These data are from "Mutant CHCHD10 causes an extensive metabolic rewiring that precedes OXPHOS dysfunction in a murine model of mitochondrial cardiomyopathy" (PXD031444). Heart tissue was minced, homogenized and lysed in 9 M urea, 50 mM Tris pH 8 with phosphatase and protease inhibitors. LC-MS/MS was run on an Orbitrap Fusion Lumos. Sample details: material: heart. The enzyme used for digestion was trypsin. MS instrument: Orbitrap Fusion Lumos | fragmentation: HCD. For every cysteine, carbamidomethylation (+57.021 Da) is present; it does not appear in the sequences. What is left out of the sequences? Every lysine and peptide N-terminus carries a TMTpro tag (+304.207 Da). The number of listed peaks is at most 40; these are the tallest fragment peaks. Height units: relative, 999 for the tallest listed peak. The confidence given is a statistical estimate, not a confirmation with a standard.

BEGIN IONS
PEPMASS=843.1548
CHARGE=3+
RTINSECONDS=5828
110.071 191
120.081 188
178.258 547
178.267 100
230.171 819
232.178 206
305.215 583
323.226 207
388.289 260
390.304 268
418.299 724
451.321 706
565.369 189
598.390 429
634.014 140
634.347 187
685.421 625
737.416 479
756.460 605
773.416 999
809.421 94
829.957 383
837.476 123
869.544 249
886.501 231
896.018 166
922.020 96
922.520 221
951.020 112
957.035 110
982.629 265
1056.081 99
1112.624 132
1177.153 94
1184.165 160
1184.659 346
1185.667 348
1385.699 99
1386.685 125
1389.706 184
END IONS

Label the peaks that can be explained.
| m/z | ion |
|---|---|
| 120.081 | imm F |
| 305.215 | cleaved tag |
| 390.304 | a1 |
| 418.299 | b1 |
| 451.321 | y1 |
| 565.369 | b2 |
| 598.390 | y2 |
| 685.421 | y3 |
| 737.416 | b4 |
| 756.460 | y4 |
| 773.416 | b8²⁺ |
| 809.421 | internal DKTC |
| 829.957 | b9²⁺ |
| 837.476 | precursor-NH3³⁺ |
| 869.544 | y5 |
| 886.501 | b10²⁺ |
| 896.018 | y10²⁺ |
| 922.020 | b11²⁺ |
| 982.629 | y6 |

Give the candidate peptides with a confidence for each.
  LFGDKTCDLLASFK | almost certain

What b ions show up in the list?
b1, b2, b4, b8, b9, b10 and b11.

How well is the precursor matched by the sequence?
Calculated m/z 843.1519 implies an error of +3.5 ppm.

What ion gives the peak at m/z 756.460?
Assignment for m/z 756.460: y4, i.e. the last 4 residues (ASFK), charge 1+.